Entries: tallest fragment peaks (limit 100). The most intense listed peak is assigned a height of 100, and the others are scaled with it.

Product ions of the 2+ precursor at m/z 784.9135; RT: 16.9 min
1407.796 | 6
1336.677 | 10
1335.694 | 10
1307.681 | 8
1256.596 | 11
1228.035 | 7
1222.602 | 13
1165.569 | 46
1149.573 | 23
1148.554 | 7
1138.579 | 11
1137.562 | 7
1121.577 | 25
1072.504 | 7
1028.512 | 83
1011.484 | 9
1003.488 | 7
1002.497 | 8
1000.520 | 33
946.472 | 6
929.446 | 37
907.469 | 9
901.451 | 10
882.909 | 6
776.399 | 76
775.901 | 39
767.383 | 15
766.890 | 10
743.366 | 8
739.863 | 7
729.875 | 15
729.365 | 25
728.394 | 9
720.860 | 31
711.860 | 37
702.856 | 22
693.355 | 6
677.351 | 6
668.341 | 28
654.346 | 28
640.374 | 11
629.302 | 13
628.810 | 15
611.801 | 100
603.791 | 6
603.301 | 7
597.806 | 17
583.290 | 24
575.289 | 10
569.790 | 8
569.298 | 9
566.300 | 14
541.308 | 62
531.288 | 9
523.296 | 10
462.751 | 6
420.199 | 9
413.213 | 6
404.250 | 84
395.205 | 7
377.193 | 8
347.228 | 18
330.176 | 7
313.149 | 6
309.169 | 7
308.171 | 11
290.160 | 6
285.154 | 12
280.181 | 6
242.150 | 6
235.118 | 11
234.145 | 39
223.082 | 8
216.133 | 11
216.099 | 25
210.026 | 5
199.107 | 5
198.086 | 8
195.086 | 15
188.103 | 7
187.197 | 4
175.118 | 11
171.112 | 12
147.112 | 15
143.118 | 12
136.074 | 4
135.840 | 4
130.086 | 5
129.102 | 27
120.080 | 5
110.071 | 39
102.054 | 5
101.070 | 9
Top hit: NTEERLWVHGLSK (99%)
Mods: none
Theoretical neutral mass: 1567.8107 Da
Precursor mass error: +1.1 ppm
Matched intensity: 65%
Backbone bonds with an ion: 8 of 12
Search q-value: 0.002
Protein: Semenogelin-1 (SEMG1, P04279)
Location: 161-173
Peptide ends: one end was not made by the enzyme
Peak identities:
ion	m/z
imm E	102.054
imm H	110.071
y1-H2O	129.102
y1-NH3	130.086
int GL-CO	143.118
y1	147.112
int GL	171.112
a2	188.103
int HG	195.086
b2-H2O	198.086
b2	216.099
y2-H2O	216.133
y2	234.145
int HGL	308.171
y3	347.228
int HGLS	395.205
y4	404.250
y5-H2O	523.296
y5	541.308
b9++	583.290
b10++	611.801
y6	640.374
b11++	668.341
b12-H2O++	702.856
b12++	711.860
b6	743.366
prec-H2O++	775.901
prec-NH3++	776.399
a7	901.451
b7	929.446
a8	1000.520
b8-NH3	1011.484
b8	1028.512
b9-NH3	1148.554
b9	1165.569
b10	1222.602
a11	1307.681
b11	1335.694

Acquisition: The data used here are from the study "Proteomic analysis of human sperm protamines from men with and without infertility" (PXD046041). Sample from Homo sapiens. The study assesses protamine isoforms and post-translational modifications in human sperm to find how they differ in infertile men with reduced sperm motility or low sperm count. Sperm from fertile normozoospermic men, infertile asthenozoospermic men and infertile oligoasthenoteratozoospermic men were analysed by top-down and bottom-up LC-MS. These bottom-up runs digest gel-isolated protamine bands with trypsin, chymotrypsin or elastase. Proteins were digested with trypsin. MS used: Orbitrap Fusion Lumos.